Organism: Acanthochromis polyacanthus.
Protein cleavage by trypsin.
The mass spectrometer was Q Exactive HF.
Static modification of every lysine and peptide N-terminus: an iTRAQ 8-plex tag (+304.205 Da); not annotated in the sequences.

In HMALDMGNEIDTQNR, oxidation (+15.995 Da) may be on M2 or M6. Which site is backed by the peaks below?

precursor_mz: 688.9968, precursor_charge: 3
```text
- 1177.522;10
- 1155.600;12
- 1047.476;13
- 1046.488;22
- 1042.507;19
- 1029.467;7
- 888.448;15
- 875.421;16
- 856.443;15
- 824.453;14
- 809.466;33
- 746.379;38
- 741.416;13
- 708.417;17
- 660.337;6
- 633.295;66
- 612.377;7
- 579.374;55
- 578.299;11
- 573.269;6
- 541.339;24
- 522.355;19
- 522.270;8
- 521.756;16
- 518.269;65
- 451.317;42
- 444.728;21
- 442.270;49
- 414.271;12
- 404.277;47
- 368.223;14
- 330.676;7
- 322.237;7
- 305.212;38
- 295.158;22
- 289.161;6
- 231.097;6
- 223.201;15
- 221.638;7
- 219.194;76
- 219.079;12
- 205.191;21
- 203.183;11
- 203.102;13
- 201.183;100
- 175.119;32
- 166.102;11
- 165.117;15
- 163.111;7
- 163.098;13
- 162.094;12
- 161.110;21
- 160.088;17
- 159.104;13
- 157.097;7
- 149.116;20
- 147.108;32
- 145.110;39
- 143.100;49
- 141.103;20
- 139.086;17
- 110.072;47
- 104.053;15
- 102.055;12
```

The modified site is M2, giving HM[+15.9949]ALDMGNEIDTQNR. Checked against b2^2+ at 295.158, b5^2+ at 444.728 and b5 at 888.448: M2 fits, no fit for M6.

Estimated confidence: high, 99%
Peaks accounted for: 102.055 = imm. E, 104.053 = imm. M, 110.072 = imm. H, 175.119 = y1, 221.638 = b1^2+, 289.161 = y2, 295.158 = b2^2+, 305.212 = cleaved tag, 330.676 = b3^2+, 414.271 = a1, 442.270 = b1, 444.728 = b5^2+, 518.269 = y4, 633.295 = y5, 660.337 = b3, 746.379 = y6, 824.453 = b5-CH4SO, 875.421 = y7, 888.448 = b5, 1029.467 = y9-NH3, 1046.488 = y9, 1177.522 = y10